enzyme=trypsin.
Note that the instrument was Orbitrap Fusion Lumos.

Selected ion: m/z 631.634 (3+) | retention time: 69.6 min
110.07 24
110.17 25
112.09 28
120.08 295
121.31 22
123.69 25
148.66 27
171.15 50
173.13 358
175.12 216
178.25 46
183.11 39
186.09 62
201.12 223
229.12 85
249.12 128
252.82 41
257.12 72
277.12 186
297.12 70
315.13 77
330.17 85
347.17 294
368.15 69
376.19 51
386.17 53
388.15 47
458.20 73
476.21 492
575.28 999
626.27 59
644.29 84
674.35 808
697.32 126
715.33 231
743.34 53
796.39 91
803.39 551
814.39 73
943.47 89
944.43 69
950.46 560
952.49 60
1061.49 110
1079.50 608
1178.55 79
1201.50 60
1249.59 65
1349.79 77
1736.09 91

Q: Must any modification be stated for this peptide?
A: No modification to report.

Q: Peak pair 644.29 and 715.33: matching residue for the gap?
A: The spacing of 71.04 matches alanine (A), whose residue mass is 71.04.

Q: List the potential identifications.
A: SLEEGQAVEFEVVEGDR
Chance of being right: 99%

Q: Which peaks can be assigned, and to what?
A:
112.09: Imm-R-NH3
120.08: Imm-F
173.13: a2
175.12: y1
183.11: b2-H2O
186.09: internal GQ
201.12: b2
229.12: internal VE
249.12: internal EF-CO
257.12: internal GQA
277.12: internal EF
297.12: internal EGQ-H2O
315.13: internal EGQ
330.17: b3
347.17: y3
376.19: internal VEF
386.17: internal EGQA
458.20: y4-H2O
476.21: y4
575.28: y5
626.27: b6-H2O
644.29: b6
674.35: y6
697.32: b7-H2O
715.33: b7
796.39: b8-H2O
803.39: y7
814.39: b8
950.46: y8
1061.49: y9-H2O
1079.50: y9
1178.55: y10
1249.59: y11